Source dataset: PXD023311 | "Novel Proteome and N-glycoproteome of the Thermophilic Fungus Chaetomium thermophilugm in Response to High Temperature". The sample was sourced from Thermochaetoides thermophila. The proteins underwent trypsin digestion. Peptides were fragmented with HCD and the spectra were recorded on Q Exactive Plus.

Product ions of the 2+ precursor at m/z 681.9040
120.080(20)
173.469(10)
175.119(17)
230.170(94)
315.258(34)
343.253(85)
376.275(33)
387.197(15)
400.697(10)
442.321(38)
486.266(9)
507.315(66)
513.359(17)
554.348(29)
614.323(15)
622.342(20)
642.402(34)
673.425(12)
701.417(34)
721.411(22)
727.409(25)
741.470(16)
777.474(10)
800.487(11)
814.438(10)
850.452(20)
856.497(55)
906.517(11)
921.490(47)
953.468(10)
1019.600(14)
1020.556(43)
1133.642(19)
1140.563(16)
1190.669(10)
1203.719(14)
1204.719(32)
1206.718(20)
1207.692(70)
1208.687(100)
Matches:
1. [TMT6plex]-LVAEVDMK[TMT6plex], 0.99
Modified residues: a TMT 6/10/11-plex tag on the N-terminus and a TMT 6/10/11-plex tag on K8
Calculated mass: 1361.7994 Da
Mass error: -4.4 ppm
Intensity explained: 53%
Bonds covered: 7 of 7
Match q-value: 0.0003
Organism: Chaetomium thermophilum
Residues whose order the peaks leave open: none
Peak assignments:
120.080(20) "?"
173.469(10) "?"
175.119(17) "?"
230.170(94) "cleaved tag"
315.258(34) "a1"
343.253(85) "b1"
376.275(33) "y1"
387.197(15) "?"
400.697(10) "?"
442.321(38) "b2"
486.266(9) "?"
507.315(66) "y2"
513.359(17) "b3"
554.348(29) "?"
614.323(15) "?"
622.342(20) "y3"
642.402(34) "b4"
673.425(12) "?"
701.417(34) "?"
721.411(22) "y4"
727.409(25) "?"
741.470(16) "b5"
777.474(10) "?"
800.487(11) "?"
814.438(10) "?"
850.452(20) "y5"
856.497(55) "b6"
906.517(11) "?"
921.490(47) "y6"
953.468(10) "?"
1019.600(14) "?"
1020.556(43) "y7"
1133.642(19) "?"
1140.563(16) "?"
1190.669(10) "?"
1203.719(14) "?"
1204.719(32) "?"
1206.718(20) "?"
1207.692(70) "?"
1208.687(100) "?"